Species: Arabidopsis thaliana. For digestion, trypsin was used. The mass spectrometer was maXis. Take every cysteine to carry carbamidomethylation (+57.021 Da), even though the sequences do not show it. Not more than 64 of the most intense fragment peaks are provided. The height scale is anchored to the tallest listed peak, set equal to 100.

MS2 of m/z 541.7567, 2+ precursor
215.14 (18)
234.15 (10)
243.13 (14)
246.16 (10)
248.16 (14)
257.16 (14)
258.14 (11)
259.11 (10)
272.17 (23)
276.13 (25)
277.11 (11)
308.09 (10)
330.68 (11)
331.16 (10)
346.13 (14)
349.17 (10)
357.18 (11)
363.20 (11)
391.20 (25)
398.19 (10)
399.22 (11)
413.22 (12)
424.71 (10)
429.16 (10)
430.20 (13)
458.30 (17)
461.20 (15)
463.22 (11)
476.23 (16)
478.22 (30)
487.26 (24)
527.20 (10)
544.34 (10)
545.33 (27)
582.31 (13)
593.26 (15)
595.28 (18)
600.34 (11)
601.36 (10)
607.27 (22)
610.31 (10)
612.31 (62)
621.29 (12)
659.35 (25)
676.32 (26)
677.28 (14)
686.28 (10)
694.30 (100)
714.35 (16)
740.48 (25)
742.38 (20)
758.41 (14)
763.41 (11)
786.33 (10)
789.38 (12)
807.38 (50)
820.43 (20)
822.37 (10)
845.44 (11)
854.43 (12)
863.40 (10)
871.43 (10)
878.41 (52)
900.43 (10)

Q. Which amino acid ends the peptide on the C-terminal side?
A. Arginine, R.

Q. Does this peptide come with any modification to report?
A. No.

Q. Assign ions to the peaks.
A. y_6 (694.30), y_8 (878.41), y_7 (807.38), y_4 (478.22), y_3 (391.20), b_3 (276.13), y_5 (607.27), y_4-NH3 (461.20), y_6-NH3 (677.28), y_7-H2O (789.38)

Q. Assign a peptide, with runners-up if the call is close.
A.
- GFAISESSER, probability 0.99

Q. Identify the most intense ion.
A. The annotation at m/z 694.30 is y_6, which stands for the last 6 residues (SESSER), charge 1+.

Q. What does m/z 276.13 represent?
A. The ion observed at m/z 276.13 is b_3. It represents the first 3 residues (GFA), charge 1+.